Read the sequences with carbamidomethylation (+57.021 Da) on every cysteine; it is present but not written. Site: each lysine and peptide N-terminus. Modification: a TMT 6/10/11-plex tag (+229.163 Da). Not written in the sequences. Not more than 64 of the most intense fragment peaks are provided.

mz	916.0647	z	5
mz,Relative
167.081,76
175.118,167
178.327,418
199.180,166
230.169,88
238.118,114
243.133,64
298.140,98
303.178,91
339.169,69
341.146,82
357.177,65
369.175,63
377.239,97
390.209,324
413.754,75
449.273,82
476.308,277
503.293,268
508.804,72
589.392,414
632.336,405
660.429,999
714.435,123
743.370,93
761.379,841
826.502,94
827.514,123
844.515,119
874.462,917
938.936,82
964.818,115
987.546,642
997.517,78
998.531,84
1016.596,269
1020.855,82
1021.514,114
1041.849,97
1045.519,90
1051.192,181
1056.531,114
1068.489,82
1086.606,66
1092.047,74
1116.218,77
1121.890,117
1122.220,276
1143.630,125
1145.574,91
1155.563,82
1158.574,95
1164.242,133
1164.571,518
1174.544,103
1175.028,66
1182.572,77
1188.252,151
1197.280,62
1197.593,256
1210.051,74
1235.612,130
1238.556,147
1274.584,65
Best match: FVLAPSATPAEAFIQHDETRDHVEVCPDAGVIIEELSQR, fairly high, 90%
Modified residues: only the fixed ones
Elemental formula: C198[13C]4H316N53[15N]O65S
Matched intensity: 63%
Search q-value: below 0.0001
Source protein: Protein arginine methyltransferase NDUFAF7, mitochondrial (NDUFAF7, Q7L592)
Order not shown by the fragments: P5-S6, A7-T8, P9-V25, C26-A29
Assignments: 175.118 y1 | 230.169 tag ion | 243.133 IE internal | 298.140 PAE internal | 303.178 y2 | 341.146 PDAG internal | 357.177 PSAT internal | 369.175 PAEA internal | 377.239 b1 | 390.209 y3 | 476.308 b2 | 503.293 y4 | 589.392 b3 | 632.336 y5 | 660.429 b4 | 743.370 y6-H2O | 761.379 y6 | 826.502 b6-H2O | 844.515 b6 | 874.462 y7 | 987.546 y8 | 997.517 b25+++ | 1016.596 b8 | 1086.606 y9 | 1143.630 y10 | 1164.242 b30+++ | 1164.571 b30+++ M+1

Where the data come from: The specimen is from Homo sapiens. Sample conditions: material: cultured cells. The protease used was trypsin. Acquired on Orbitrap Fusion Lumos with HCD.